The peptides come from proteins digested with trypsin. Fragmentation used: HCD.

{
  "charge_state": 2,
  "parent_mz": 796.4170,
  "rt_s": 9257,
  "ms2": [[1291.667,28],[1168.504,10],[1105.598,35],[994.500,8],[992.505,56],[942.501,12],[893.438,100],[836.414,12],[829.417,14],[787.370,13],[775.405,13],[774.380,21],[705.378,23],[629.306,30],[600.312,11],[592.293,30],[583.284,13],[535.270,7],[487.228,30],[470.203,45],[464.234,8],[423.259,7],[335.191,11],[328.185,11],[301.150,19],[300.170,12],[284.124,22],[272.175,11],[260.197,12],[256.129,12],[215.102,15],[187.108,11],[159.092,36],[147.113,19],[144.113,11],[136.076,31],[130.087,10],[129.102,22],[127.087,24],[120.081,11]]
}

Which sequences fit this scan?
(carb)-KEWLVGMLGAESTK - 90%

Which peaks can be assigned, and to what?
147.11 y1, 335.19 y3, 464.23 y4, 535.27 y5, 592.29 y6, 705.38 y7, 836.41 y8, 893.44 y9, 992.51 y10, 1105.60 y11, 1291.67 y12, 301.15 b2, 487.23 b3, 600.31 b4, 129.10 y1-H2O, 130.09 y1-NH3, 284.12 b2-NH3, 470.20 b3-NH3, 583.28 b4-NH3, 144.11 a1, 272.18 int(WL-CO), 300.17 int(WL), 159.09 immonium W

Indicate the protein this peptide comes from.
DNA topoisomerase 2-beta (TOP2B, Q02880), residues 1055 to 1068.

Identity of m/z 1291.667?
m/z 1291.667 = y12; the last 12 residues (WLVGMLGAESTK), charge 1+.